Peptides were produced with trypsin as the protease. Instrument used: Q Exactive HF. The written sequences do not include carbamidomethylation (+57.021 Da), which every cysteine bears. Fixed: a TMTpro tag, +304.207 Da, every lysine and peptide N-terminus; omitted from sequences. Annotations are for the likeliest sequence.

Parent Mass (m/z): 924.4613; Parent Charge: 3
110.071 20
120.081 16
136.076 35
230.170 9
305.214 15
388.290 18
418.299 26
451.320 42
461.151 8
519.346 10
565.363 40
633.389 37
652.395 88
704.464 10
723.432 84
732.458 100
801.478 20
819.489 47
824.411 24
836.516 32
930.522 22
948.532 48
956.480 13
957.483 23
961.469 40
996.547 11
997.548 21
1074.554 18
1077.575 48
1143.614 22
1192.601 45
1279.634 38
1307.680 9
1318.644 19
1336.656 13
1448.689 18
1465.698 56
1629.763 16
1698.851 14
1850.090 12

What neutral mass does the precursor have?
A neutral mass of 2770.362 Da follows from (m/z − 1.00728) × 3.

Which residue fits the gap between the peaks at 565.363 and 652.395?
Taking the difference yields 87.032, in agreement with serine (S), residue mass 87.032.

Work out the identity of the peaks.
immonium F 120.081
immonium Y 136.076
cleaved tag 305.214
b1 418.299
y1 451.320
internal SEED 461.151
b2 519.346
y2 565.363
b3 633.389
y3 652.395
a4 704.464
y4 723.432
b4 732.458
b5-H2O 801.478
b5 819.489
y5 836.516
b6-H2O 930.522
b6 948.532
y6 996.547
b7 1077.575
y7 1143.614
b8 1192.601
b9 1279.634
b10-H2O 1318.644
b10 1336.656
b11 1465.698

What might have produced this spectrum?
ITNVSEEDSGEYFCLASNK
ID confidence: very high
Close rivals: n/a

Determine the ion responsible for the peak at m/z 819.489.
The ion b5 accounts for m/z 819.489: the first 5 residues (ITNVS), charge 1+.

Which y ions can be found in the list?
y1, y2, y3, y4, y5, y6 and y7.